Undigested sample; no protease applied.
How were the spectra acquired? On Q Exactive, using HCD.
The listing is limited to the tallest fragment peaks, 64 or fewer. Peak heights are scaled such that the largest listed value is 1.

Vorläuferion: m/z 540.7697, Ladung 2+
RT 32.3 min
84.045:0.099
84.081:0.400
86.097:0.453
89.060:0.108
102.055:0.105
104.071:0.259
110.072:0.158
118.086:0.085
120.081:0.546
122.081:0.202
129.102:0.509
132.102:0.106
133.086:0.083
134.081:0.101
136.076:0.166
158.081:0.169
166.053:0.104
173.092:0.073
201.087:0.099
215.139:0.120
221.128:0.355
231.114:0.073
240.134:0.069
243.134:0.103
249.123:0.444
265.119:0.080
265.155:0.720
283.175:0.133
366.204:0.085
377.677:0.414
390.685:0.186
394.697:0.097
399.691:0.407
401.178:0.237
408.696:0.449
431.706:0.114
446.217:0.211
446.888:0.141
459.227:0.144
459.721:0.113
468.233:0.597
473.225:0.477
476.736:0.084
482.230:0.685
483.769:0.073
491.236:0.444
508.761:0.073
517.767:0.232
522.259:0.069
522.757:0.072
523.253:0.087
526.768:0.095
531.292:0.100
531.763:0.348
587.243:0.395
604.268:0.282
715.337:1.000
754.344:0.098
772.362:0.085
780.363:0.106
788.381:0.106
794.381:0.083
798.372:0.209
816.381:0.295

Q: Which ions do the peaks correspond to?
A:
- 118.086: y1 +V
- 265.155: y2 +F
- 366.204: y3 +T
- 401.178: b3 +RED
- 587.243: b5 +GE
- 715.337: b6 +K
- 816.381: b7 +T
- 408.696: b7(2+)
- 482.230: b8(2+) +F
- 798.372: b7-H2O
- 399.691: b7-H2O(2+)
- 473.225: b8-H2O(2+)
- 531.763: precursor-H2O(2+)
- 221.128: int TF-CO
- 231.114: int TF-H2O
- 249.123: int TF
- 84.045: immonium E-H2O
- 84.081: immonium K-NH3
- 102.055: immonium E
- 120.081: immonium F

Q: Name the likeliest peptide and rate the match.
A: REDGEKTFV, confident, 99%

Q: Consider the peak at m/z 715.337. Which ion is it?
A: m/z 715.337 is identified as b6, representing the first 6 residues (REDGEK), charge 1+.